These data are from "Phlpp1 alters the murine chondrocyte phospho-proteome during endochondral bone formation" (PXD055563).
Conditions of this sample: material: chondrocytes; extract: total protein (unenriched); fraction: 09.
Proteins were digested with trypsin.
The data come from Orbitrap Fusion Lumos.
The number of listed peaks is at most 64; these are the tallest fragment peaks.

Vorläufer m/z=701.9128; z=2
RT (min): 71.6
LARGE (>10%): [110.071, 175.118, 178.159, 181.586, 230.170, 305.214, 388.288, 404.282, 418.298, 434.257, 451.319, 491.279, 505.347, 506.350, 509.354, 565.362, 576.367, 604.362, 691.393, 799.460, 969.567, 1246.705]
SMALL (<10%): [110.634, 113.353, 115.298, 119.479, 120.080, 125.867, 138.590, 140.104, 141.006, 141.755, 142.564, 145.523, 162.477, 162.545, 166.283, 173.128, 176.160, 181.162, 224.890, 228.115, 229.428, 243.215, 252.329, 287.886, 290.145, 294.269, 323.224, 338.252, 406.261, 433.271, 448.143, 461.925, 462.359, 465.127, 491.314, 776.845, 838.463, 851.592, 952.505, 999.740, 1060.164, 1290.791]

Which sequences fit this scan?
[TMTpro]-EGLSFNK[TMTpro]
Certainty: firm

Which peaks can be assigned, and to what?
{"305.214": "whole tag", "434.257": "b1", "491.279": "b2", "451.319": "y1", "576.367": "a3", "565.362": "y2", "799.460": "y4", "691.393": "b4", "604.362": "b3", "969.567": "y6", "406.261": "a1", "838.463": "b5", "952.505": "b6", "120.080": "imm F"}

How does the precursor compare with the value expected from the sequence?
From the calculated m/z, 701.9129, an error of -0.2 ppm follows.

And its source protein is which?
DBH-like monooxygenase protein 1 (Moxd1, Q9CXI3), residues 533 to 539.

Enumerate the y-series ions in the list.
y1, y2, y4 and y6.

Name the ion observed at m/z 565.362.
mz=565.362; ion=y2; description=the last 2 residues (NK), charge 1+